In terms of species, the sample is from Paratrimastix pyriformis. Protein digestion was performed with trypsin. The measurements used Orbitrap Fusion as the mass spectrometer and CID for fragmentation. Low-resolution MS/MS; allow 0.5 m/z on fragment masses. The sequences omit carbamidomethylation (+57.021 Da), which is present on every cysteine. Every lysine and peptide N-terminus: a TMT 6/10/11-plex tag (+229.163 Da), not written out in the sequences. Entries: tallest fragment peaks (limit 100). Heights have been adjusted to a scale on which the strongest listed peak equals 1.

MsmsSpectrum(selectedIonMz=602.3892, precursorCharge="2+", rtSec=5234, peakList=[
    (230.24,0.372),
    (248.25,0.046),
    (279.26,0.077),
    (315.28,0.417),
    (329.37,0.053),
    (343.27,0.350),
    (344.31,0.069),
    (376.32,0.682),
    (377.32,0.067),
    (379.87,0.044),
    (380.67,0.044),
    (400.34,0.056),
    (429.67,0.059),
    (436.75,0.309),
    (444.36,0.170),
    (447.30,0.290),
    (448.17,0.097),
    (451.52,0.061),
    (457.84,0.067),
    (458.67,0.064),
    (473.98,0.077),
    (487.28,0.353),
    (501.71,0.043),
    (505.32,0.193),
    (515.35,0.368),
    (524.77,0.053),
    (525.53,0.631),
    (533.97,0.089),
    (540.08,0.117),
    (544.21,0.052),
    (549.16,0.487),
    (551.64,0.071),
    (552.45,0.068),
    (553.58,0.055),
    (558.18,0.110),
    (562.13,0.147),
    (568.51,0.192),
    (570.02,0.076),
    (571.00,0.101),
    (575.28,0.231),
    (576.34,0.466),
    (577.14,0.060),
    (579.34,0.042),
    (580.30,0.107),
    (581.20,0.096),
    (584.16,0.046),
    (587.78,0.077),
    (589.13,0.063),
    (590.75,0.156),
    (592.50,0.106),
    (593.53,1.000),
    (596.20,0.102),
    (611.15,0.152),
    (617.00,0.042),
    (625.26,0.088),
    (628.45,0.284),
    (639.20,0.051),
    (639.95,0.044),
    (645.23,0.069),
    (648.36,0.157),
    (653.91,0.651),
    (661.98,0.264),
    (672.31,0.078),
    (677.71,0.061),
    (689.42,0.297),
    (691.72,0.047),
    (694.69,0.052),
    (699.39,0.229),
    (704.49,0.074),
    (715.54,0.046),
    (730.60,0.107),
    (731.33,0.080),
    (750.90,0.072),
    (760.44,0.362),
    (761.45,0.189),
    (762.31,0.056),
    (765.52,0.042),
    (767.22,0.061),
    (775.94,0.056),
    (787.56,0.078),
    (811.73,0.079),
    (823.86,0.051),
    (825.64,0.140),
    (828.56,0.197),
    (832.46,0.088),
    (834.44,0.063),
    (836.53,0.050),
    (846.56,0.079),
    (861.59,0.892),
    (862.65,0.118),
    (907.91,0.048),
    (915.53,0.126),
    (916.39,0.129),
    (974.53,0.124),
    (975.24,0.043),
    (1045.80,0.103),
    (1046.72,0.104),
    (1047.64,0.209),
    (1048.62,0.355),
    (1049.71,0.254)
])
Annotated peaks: y1 = 376.32, y2 = 505.32, y3 = 576.34, y4 = 689.42, y5 = 760.44, y6 = 861.59, b1 = 343.27, b2 = 444.36, b3 = 515.35, b4 = 628.45, b5 = 699.39, b6 = 828.56, a1 = 315.28, a3 = 487.28, prec-18^2+ = 593.53, y1 M+1 = 377.32, y5 M+1 = 761.45, y6 M+1 = 862.65
Interpretation: ITALAEK
Reliability: 99%
Modified residues: only the fixed ones
Formula: C49[13C]8H100N10[15N]2O15
Theoretical neutral mass: 1202.7640 Da
Share of listed intensity explained: 41%
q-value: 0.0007
From protein: AP-4 complex subunit epsilon (PAPYR_6593, A0ABQ8ULY5)
Neutral mass: 1202.764 Da